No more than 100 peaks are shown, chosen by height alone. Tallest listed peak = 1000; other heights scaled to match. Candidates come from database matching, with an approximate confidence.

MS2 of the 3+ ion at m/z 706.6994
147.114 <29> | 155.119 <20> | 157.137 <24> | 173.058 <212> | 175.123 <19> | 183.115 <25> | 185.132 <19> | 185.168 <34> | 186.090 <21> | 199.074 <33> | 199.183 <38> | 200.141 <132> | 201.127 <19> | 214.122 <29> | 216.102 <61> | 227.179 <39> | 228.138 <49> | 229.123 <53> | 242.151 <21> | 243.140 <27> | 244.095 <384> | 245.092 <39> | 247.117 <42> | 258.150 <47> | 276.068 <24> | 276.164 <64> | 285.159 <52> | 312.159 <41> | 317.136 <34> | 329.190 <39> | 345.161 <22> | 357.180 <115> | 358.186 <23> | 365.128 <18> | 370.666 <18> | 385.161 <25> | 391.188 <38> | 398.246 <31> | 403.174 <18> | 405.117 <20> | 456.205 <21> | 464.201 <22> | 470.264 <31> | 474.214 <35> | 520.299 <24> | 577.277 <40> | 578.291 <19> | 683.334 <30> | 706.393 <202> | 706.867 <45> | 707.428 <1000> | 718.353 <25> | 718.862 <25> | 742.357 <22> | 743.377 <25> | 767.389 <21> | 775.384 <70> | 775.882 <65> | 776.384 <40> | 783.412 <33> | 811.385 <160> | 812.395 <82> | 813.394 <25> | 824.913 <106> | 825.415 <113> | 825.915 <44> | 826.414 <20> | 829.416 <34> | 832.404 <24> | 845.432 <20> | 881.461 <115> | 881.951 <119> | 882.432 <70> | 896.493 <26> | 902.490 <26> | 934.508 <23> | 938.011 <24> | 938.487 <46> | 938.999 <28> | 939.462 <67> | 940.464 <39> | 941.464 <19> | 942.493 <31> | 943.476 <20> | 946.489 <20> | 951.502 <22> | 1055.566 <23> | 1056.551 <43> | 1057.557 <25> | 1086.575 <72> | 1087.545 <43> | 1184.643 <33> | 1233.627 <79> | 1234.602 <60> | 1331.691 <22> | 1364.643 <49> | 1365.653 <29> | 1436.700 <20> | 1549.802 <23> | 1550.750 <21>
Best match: DGALLVNAMFFKPHWDEK (prob. 0.99)
Mods: none
Elemental formula: C99H144N24O26S
Monoisotopic mass: 2117.0404 Da
Precursor mass error: +17.0 ppm
Bonds covered: 13 of 17
Protein: Serpin H1 (SERPINH1, P50454)
Species: Homo sapiens
Marked peaks:
147.114 y1
173.058 b2
216.102 a3
242.151 internal GAL
244.095 b3
258.150 y2-H2O
285.159 internal VNA
357.180 b4
358.186 b4+i
391.188 y3
398.246 internal LVNA
464.201 internal NAMF
470.264 b5
520.299 internal FFKP
577.277 y4
718.353 y11²⁺
775.384 y12²⁺
775.882 y12²⁺+i
776.384 y12²⁺+2i
811.385 y6
812.395 y6+i
813.394 y6+2i
824.913 y13²⁺
825.415 y13²⁺+i
825.915 y13²⁺+2i
826.414 y13²⁺+3i
881.461 y14²⁺
938.011 y15²⁺
939.462 y7
940.464 y7+i
941.464 y7+2i
1233.627 y9
1364.643 y10
1365.653 y10+i

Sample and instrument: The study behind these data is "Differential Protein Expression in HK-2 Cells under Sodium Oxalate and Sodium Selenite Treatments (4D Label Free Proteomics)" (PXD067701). Sample: Homo sapiens. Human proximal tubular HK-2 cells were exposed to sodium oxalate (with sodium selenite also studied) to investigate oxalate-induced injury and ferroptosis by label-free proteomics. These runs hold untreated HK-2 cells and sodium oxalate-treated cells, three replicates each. The sample: strain: HK-2; material: cells; treatment: sodium oxalate. Proteins were proteolysed with trypsin. Acquisition: HCD on Q Exactive.